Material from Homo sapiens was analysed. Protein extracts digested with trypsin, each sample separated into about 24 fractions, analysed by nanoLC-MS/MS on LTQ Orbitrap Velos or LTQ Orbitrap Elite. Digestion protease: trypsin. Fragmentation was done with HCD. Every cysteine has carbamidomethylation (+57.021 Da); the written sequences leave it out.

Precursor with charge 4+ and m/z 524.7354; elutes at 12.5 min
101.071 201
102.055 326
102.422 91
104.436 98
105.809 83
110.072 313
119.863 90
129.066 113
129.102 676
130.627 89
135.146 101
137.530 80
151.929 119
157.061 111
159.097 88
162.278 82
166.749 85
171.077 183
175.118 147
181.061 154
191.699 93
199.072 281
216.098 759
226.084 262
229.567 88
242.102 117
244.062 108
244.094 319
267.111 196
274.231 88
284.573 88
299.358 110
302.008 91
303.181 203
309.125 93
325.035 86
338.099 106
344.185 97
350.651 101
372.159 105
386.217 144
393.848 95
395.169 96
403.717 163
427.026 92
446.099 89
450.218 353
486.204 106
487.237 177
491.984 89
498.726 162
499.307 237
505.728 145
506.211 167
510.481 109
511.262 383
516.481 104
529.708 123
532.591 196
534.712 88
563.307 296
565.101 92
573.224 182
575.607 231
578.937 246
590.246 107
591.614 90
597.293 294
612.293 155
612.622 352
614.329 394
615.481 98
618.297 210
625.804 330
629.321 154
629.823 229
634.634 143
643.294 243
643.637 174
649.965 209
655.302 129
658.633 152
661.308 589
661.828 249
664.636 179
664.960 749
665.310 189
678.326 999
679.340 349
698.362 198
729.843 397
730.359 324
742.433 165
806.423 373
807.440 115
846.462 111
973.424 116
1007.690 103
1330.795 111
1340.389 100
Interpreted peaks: 175.12 [y1 +R] | 303.18 [y2 +Q] | 450.22 [y3 +M(+15.99)] | 563.31 [y4 +I] | 678.33 [y5 +D] | 806.42 [y6 +K] | 403.72 [y6 2+] | 511.26 [y8 2+ +SQ] | 597.29 [y10 2+ +GD] | 625.80 [y11 2+ +G] | 661.31 [y12 2+ +A] | 729.84 [y13 2+ +H] | 532.59 [y14 3+ +H] | 575.61 [y15 3+ +E] | 618.30 [y16 3+ +Q] | 244.09 [b2 +NE] | 372.16 [b3 +Q] | 386.22 [y3-CH4SO] | 499.31 [y4-CH4SO] | 614.33 [y5-CH4SO] | 742.43 [y6-CH4SO] | 629.32 [y12-CH4SO 2+] | 226.08 [b2-H2O] | 529.71 [b10-NH3 2+] | 573.22 [b11-NH3 2+] | 216.10 [a2] | 395.17 [int(QEH)] | 101.07 [imm Q] | 102.06 [imm E] | 110.07 [imm H] | 629.82 [y12-CH4SO 2+ iso1]
First choice: NEQEHHAGGDSQKDIM(+15.99)QR
Estimated confidence: 0.99
Close rivals: nothing close
Molecular formula: C82H130N30O33S | Mass error: -0.6 ppm | Explained intensity: 47% | Cleavages seen: 14 of 17 | Source protein: N-acetylgalactosaminyltransferase 7 (GALNT7, Q86SF2) | Residues: 93-110 | Neutral mass: 2094.912 Da